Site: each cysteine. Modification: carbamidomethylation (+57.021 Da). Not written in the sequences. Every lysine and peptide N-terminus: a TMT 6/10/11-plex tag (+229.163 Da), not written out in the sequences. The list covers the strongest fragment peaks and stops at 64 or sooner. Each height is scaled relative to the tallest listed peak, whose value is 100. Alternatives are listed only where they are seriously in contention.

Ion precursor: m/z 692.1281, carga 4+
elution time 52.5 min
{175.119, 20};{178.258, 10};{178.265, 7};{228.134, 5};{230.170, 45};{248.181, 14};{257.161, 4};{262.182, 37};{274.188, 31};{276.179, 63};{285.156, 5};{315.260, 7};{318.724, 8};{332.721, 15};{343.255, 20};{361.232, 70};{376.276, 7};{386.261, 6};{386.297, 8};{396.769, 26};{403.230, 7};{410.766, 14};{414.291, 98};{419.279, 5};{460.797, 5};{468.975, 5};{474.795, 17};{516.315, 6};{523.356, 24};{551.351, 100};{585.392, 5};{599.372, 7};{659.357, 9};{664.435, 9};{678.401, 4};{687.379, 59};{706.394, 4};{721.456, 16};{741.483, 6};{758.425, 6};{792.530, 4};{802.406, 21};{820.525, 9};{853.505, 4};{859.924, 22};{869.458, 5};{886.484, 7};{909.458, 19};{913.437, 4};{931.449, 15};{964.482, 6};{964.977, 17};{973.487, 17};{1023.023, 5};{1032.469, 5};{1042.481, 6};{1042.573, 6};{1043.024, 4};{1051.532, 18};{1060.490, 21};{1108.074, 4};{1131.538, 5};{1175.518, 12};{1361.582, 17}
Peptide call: LAHLGVQVKGEDEEDGNLEVR, 99%
Theoretical neutral mass: 2764.4761 Da | Precursor error: +2.6 ppm | Observed mass: 2764.483 Da
What each peak is:
y_1 175.119
y_2 274.188
y_3 403.230
y_4 516.315
y_6 687.379
y_7 802.406
y_8 931.449
y_9 1060.490
y_10 1175.518
y_12 1361.582
y_13²⁺ 859.924
y_14²⁺ 909.458
y_15²⁺ 973.487
y_16²⁺ 1023.023
y_17²⁺ 1051.532
y_18²⁺ 1108.074
b_1 343.255
b_2 414.291
b_3 551.351
b_3²⁺ 276.179
b_4 664.435
b_4²⁺ 332.721
b_5 721.456
b_5²⁺ 361.232
b_6 820.525
b_6²⁺ 410.766
b_7²⁺ 474.795
b_9³⁺ 468.975
b_12²⁺ 853.505
y_2-NH3 257.161
y_8-H2O 913.437
y_9-H2O 1042.481
y_15-H2O²⁺ 964.482
y_15-NH3²⁺ 964.977
y_17-NH3²⁺ 1043.024
a_1 315.260
a_2 386.297
a_3 523.356
a_6 792.530
internal VQ 228.134
internal GVQ 285.156
internal QVK 585.392
internal KGED 659.357
whole tag 230.170

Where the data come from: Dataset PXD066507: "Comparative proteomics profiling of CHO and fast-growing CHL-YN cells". The biological source of the sample is Cricetulus griseus. Sample details: tmt channels: CHO-K1-IgG cells, CHL-YN-IgG cells, lung tissue (triplicates); fraction: 12. Digestion protease: trypsin. Note that the data were acquired on Orbitrap Fusion Lumos with HCD fragmentation.